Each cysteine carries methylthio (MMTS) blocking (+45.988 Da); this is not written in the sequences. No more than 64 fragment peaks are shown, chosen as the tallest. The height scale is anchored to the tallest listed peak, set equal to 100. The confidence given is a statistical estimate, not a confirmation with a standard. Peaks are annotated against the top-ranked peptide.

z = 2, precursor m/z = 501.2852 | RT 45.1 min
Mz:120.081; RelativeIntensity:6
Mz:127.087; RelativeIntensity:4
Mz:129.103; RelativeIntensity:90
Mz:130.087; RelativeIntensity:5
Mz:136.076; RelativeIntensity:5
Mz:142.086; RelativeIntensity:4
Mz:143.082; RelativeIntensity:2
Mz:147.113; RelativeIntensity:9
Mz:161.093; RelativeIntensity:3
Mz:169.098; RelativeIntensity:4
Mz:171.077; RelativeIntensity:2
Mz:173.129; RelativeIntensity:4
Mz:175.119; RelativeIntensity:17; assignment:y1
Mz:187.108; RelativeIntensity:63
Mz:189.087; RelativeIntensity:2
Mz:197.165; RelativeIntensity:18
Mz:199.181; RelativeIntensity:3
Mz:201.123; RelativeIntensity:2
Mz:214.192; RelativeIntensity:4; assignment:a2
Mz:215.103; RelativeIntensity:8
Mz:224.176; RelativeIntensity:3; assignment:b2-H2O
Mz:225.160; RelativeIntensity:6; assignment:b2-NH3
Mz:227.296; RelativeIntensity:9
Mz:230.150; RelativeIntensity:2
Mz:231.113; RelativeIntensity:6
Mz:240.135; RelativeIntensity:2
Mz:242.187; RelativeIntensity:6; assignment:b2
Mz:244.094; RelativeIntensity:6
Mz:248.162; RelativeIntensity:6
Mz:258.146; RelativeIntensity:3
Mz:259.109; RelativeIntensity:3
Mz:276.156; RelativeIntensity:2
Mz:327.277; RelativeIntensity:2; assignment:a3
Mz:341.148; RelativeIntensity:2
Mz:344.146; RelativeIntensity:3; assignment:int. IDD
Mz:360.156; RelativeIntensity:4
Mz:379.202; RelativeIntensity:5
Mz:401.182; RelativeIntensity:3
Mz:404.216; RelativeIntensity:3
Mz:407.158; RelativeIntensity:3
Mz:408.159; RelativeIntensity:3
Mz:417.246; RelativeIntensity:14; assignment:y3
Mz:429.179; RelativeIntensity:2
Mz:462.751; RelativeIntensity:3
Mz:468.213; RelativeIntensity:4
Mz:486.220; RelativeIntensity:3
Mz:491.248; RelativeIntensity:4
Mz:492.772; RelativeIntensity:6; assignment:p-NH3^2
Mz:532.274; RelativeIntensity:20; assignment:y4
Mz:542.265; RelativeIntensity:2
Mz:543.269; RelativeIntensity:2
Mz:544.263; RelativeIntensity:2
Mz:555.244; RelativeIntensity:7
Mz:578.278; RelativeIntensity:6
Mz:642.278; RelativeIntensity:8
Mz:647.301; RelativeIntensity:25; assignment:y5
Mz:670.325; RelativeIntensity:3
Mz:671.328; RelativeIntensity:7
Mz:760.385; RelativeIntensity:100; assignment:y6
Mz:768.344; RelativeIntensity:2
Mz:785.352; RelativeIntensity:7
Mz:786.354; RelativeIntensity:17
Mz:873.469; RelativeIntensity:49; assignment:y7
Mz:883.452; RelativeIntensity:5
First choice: KIIDDLER
Est. probability: 0.99
Alternative assignments: none found
Share of listed intensity explained: 40%; Bond coverage: 6 of 7

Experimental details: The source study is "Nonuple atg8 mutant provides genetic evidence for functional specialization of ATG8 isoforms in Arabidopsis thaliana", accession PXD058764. Species of origin: Arabidopsis thaliana. Experimental condition: strain: Col-0; material: seedlings, 7-day-old; extract: streptavidin pull-down of biotinylated proteins, on-bead trypsin digest. For digestion, trypsin was used. The fragmentation method was HCD, and the measurements were made on Orbitrap Exploris 480.